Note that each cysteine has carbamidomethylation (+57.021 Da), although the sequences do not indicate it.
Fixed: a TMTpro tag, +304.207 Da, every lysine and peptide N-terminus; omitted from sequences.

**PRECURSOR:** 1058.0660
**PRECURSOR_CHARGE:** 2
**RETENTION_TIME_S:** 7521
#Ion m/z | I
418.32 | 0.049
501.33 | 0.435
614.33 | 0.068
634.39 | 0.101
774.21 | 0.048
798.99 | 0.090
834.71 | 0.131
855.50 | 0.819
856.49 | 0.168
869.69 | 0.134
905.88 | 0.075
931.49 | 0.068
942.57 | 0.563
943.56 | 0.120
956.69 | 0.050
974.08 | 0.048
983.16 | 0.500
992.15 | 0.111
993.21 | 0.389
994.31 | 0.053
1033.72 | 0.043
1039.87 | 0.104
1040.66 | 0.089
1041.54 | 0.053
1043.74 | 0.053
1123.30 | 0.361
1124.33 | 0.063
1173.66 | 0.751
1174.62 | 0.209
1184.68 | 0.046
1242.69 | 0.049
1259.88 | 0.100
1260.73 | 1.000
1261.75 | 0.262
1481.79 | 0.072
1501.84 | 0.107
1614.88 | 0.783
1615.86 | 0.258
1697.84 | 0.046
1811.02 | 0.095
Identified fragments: 501.33 y5, 614.33 y6, 855.50 y9, 942.57 y10, 1184.68 y12, 1481.79 y15, 1697.84 y17, 418.32 b1, 634.39 b3, 931.49 b6, 1173.66 b8, 1260.73 b9, 1501.84 b12, 1614.88 b13, 1811.02 b15, 1242.69 b9-H2O, 856.49 y9 M+1, 943.56 y10 M+1, 1174.62 b8 M+1, 1261.75 b9 M+1, 1615.86 b13 M+1
Candidates, best first: {"ISEPEAEISPGSLPVTAN": "high"}
Mods: only the fixed ones
Molecular formula: C86[13C]7H152N20[15N]2O33
Calculated mass: 2114.1068 Da
Share of listed intensity explained: 71%
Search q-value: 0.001
Source protein: Erbin (ERBIN, Q96RT1)
Species: Homo sapiens
Measured neutral mass: 2114.117 Da
Specificity: one end was not made by the enzyme
Order not shown by the fragments: S2-E3, P4-A6, E7-I8, P10-S12, P14-V15, T16-N18

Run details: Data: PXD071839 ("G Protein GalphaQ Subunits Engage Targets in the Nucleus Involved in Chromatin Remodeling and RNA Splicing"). Source organism: Homo sapiens. Conditions of this sample: strain: HEK293A; material: cells; extract: streptavidin pulldown of biotinylated proteins; multiplexed conditions: Galphaq(Q209L)-TurboID, Galphaq(wild type)-TurboID, TurboID-CaaX control. Protein cleavage by trypsin. Data were collected with CID fragmentation on Orbitrap Fusion. Expect fragment mass errors of up to 0.5 m/z.